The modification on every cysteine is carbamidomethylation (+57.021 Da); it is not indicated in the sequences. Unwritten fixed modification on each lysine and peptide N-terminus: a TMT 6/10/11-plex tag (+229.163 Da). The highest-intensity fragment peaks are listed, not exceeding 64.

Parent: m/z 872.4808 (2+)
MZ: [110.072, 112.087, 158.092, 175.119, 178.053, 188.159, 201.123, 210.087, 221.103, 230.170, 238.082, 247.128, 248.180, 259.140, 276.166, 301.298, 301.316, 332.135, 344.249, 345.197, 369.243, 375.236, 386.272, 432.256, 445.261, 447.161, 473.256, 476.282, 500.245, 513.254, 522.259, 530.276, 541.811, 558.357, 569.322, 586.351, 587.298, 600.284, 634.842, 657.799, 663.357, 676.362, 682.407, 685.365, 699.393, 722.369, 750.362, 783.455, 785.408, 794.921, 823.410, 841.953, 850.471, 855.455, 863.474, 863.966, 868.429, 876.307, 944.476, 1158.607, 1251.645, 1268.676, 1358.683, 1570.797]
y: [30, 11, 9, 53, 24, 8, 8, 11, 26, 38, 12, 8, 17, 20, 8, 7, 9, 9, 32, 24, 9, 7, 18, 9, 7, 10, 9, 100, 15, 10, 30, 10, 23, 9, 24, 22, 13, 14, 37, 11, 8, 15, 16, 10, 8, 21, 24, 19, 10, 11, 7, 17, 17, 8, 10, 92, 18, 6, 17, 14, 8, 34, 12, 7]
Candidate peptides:
1. RAEITPANADTVTR (99%)
Mods: only the fixed ones
Elemental formula: C70[13C]4H127N22[15N]O25
Error: -0.4 ppm
Bonds covered: 8 of 13
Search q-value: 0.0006
Measured neutral mass: 1742.947 Da
What each peak is: 476.28: y4 | 863.97: precursor-NH3++ | 175.12: y1 | 230.17: cleaved tag | 634.84: b10++ | 1268.68: b10 | 569.32: b3-NH3 | 541.81: b8++ | 586.35: b3 | 259.14: y2-NH3 | 783.46: b5-NH3 | 386.27: b1 | 944.48: y9 | 682.41: b4-NH3 | 676.36: b11-H2O++ | 1158.61: y11 | 1358.68: y13 | 112.09: immonium R-NH3 | 685.37: b11++ | 863.47: precursor-H2O++ | 158.09: y1-NH3 | 558.36: a3 | 276.17: y2 | 201.12: internal TV | 1251.65: b10-NH3 | 375.24: y3

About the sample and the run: Cleaved with trypsin.